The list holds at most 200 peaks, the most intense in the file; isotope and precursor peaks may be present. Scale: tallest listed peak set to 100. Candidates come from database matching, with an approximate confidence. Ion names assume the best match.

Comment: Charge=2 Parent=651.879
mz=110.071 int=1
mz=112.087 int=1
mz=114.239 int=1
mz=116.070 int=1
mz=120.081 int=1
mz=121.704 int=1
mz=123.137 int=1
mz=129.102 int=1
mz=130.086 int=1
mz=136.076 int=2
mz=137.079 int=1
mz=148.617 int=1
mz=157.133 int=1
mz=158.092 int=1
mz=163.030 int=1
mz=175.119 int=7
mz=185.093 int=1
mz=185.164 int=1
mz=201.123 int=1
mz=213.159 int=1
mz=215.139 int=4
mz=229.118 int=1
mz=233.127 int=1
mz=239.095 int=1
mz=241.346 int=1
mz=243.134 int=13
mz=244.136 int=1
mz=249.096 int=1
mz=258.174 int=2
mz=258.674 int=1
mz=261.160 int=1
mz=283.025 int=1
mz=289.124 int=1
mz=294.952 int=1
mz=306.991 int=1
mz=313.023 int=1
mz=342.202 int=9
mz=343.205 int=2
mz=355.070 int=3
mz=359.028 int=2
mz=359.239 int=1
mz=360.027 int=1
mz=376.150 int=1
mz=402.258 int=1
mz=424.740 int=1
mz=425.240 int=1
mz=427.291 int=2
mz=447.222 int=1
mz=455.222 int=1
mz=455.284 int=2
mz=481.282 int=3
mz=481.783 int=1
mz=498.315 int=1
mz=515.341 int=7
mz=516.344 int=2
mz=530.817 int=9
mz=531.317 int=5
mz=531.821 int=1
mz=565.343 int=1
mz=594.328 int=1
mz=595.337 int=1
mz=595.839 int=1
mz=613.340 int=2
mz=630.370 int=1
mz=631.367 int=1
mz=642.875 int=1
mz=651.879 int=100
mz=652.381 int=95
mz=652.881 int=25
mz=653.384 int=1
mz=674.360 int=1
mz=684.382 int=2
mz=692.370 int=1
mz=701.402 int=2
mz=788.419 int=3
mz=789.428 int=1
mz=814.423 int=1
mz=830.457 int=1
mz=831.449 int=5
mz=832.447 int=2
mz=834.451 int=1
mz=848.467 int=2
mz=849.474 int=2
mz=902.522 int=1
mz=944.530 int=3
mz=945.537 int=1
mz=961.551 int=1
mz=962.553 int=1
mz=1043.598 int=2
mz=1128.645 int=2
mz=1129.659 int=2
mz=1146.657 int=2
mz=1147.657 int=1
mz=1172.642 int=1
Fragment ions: y1 +R 175.12; y3 +AR 402.26; y4 +L 515.34; y5 +D 630.37; y6 +A 701.40; y7 +F 848.47; y7++ 424.74; y8 +I 961.55; y8++ 481.28; y9++ +V 530.82; y10++ +E 595.34; b2 +LE 243.13; b3 +V 342.20; b4 +I 455.28; b7 +FAD 788.42; b10 +LAR 1128.65; y1-NH3 158.09; y4-NH3 498.32; y5-NH3 613.34; y6-NH3 684.38; y7-H2O 830.46; y7-NH3 831.45; y8-NH3 944.53; y9-NH3 1043.60; y10-NH3 1172.64; a2 215.14; a4 427.29; prec-H2O++ 642.88; prec++ 651.88; VI-CO internal 185.16; EV-CO internal 201.12; VI internal 213.16; EV internal 229.12; IF internal 261.16; IFAD internal 447.22; imm(R-NH3) 112.09; imm(F) 120.08; b2 M+1 244.14; b3 M+1 343.21; y7++ M+1 425.24; y8++ M+1 481.78; y4 M+1 516.34; y9++ M+1 531.32; y9++ M+2 531.82; y10++ M+1 595.84; prec++ M+1 652.38; prec++ M+2 652.88; prec++ M+3 653.38; b7 M+1 789.43; y7-NH3 M+1 832.45; y7 M+1 849.47; y8-NH3 M+1 945.54; y8 M+1 962.55
Candidate: LEVIFADLARR
Estimated confidence: 99%
Close rivals: none found
Mods: none; Elemental formula: C59H99N17O16; Calculated monoisotopic mass: 1301.7456 Da; Backbone bonds with an ion: 9 of 10; Measured neutral mass: 1301.743 Da

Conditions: Sample source (organism): Homo sapiens. The protease here was trypsin. For these spectra the fragmentation method was HCD.